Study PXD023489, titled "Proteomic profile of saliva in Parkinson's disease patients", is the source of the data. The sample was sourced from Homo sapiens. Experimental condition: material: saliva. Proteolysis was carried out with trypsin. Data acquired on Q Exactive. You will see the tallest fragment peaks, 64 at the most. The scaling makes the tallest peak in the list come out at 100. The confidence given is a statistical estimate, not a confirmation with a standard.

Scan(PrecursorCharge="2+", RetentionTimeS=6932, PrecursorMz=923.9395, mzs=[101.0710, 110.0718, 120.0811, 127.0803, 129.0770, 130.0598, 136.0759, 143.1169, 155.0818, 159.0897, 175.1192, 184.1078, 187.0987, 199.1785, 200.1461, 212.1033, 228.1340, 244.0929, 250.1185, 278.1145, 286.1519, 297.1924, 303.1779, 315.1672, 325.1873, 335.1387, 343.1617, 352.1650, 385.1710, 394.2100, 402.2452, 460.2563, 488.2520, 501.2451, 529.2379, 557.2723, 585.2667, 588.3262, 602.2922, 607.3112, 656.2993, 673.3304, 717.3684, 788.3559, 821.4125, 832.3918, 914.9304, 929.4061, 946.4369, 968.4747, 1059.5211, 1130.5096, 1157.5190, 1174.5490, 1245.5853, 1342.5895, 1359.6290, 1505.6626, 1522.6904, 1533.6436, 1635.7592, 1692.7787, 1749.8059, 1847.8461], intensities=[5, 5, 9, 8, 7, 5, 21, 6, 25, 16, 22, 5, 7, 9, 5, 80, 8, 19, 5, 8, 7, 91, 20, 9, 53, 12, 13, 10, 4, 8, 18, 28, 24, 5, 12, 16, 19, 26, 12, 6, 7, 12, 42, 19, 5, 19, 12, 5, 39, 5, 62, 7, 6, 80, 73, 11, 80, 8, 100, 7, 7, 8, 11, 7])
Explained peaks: 175.1192 y1 +R | 303.1779 y2 +Q | 402.2452 y3 +V | 588.3262 y4 +W | 717.3684 y5 +E | 832.3918 y6 +D | 946.4369 y7 +N | 1059.5211 y8 +L | 1174.5490 y9 +D | 1245.5853 y10 +A | 1359.6290 y11 +N | 1522.6904 y12 +Y | 1749.8059 y15 +GGI | 155.0818 b2 +PG | 212.1033 b3 +G | 325.1873 b4 +I | 488.2520 b5 +Y | 602.2922 b6 +N | 673.3304 b7 +A | 788.3559 b8 +D | 1130.5096 b11 +LND | 286.1519 y2-NH3 | 929.4061 y7-NH3 | 1157.5190 y9-NH3 | 1342.5895 y11-NH3 | 1505.6626 y12-NH3 | 585.2667 b6-NH3 | 656.2993 b7-NH3 | 184.1078 a3 | 297.1924 a4 | 460.2563 a5 | 914.9304 p-H2O^2+ | 228.1340 int. LN | 250.1185 int. YN-CO | 278.1145 int. YN | 343.1617 int. DLN | 101.0710 Q immonium | 136.0759 Y immonium | 159.0897 W immonium
Leading candidate: PGGIYNADLNDEWVQR
Conf.: 99%
Calculated mass: 1845.8646 Da
Intensity explained: 85%
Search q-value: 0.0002
From protein: Cystatin-SN (CST1, P01037)
Location: 31-46
Protein's organism: Homo sapiens
Order not fixed by the main ion series: none